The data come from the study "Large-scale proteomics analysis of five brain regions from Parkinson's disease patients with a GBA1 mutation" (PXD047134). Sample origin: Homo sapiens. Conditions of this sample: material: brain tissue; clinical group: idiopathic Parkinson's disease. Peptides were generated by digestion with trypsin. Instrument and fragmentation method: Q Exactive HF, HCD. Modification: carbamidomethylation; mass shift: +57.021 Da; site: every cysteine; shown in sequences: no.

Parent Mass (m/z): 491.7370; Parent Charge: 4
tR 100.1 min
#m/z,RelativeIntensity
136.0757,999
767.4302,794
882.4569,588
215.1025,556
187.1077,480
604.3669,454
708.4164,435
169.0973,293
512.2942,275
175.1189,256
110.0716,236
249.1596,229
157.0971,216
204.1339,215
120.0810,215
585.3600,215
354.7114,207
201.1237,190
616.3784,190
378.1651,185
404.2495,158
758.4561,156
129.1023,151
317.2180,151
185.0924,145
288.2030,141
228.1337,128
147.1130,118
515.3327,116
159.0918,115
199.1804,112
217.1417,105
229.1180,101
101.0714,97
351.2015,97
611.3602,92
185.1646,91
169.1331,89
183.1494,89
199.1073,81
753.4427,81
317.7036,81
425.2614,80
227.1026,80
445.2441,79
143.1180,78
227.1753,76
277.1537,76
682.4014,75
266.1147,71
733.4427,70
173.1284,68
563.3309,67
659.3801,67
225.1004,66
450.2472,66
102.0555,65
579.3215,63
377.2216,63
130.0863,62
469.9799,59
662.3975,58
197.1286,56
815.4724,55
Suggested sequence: SPEWQMCHSIPVSHIR (0.90)
PTMs: only the fixed ones; Molecular formula: C85H130N26O24S2; Calculated monoisotopic mass: 1962.9193 Da; Matched intensity: 22%; Protein match: RasGAP-activating-like protein 1 (RASAL1, O95294); Location: 605-620
Peak identities: y6 = 708.4164 | y4 = 512.2942 | y1 = 175.1189 | Imm-H = 110.0716 | a2 = 157.0971 | y6(2+) = 354.7114 | b2 = 185.0924 | y2 = 288.2030 | Imm-W = 159.0918 | Imm-Q = 101.0714 | y5 = 611.3602 | y3 = 425.2614 | Imm-E = 102.0555 | y15(4+) = 469.9799
Apparently also in the isolation window: VDYLSSLGK (2+, m/z 491.27): y1 = 147.1130 | y2 = 204.1339 | b2 = 215.1025 | y3 = 317.2180 | b3 = 378.1651 | y4 = 404.2495 | y6 = 604.3669 | y7 = 767.4302 | y8 = 882.4569